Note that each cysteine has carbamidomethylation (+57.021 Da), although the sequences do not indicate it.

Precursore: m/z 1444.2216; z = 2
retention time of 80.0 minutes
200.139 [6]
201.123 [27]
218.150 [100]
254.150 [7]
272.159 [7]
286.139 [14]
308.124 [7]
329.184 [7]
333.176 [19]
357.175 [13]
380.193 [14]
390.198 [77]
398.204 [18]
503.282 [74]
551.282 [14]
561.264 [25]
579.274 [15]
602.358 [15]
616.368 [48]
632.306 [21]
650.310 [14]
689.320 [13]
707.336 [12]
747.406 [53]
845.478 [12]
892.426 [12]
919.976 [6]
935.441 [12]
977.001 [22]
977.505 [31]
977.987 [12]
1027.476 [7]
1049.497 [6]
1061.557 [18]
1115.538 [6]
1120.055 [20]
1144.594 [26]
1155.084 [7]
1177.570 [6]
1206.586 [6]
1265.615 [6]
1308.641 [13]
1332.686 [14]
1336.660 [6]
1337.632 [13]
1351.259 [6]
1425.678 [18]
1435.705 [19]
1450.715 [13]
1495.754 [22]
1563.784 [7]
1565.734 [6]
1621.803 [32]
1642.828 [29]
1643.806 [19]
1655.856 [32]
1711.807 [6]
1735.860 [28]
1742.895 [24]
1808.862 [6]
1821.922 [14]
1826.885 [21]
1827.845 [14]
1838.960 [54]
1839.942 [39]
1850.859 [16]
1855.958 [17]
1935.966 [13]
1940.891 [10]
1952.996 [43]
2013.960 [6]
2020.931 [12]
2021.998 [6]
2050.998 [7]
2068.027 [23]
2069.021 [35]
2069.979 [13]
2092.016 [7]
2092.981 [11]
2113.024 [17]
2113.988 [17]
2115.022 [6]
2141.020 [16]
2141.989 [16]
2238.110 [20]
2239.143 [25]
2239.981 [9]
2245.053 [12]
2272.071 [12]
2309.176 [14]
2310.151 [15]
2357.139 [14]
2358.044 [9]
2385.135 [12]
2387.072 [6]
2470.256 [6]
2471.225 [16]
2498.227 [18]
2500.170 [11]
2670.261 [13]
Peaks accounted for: none
Likeliest peptide: not identified

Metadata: Sample: Hyphomicrobium sp. MC8b. The sample: strain: MC8b; material: cells; medium: mineral minimal medium; time: exponential phase; genome: PRJEB40967. Protease used: trypsin. Spectra were acquired on Q Exactive HF.